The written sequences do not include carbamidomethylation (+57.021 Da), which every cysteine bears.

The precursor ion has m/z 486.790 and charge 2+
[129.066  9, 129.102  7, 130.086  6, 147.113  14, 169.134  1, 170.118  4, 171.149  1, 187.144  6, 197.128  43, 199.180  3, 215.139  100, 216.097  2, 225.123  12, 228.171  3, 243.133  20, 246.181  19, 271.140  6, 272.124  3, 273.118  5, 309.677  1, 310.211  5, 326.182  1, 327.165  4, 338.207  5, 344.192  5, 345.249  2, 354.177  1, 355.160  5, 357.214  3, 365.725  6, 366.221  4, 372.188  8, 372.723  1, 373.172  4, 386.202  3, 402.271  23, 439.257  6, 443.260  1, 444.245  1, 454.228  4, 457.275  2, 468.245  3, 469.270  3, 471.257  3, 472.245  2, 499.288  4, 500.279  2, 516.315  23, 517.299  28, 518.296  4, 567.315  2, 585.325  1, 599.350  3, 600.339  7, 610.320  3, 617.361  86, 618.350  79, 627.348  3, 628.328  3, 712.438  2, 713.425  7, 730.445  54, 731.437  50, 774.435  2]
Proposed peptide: EIITNGVVK, near certain
Mods: none
Chemical formula: C43H77N11O14
Monoisotopic mass: 971.5651 Da
Protein match: KH homology domain-containing protein 4 (KHDC4, Q7Z7F0)
Protein positions: 180-188
Protein's organism: Homo sapiens
Residues the ladder does not order: E1-I2
Fragment ions:
- 129.102: y1-H2O+
- 130.086: y1-NH3+
- 147.113: y1+
- 215.139: a2+
- 216.097: int(TN)
- 225.123: b2-H2O+
- 228.171: y2-H2O+
- 243.133: b2+
- 246.181: y2+
- 271.140: int(NGV)
- 273.118: int(TNG)
- 338.207: b3-H2O+
- 345.249: y3+
- 357.214: y7-NH3++
- 365.725: y7++
- 372.188: int(TNGV)
- 386.202: int(ITNG)
- 402.271: y4+
- 439.257: b4-H2O+
- 499.288: y5-NH3+
- 516.315: y5+
- 599.350: y6-H2O+
- 600.339: y6-NH3+
- 610.320: b6-H2O+
- 617.361: y6+
- 628.328: b6+
- 712.438: y7-H2O+
- 713.425: y7-NH3+
- 730.445: y7+

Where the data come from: Sample species: Homo sapiens. Proteolysis was carried out with trypsin. MS2 fragmentation method: HCD.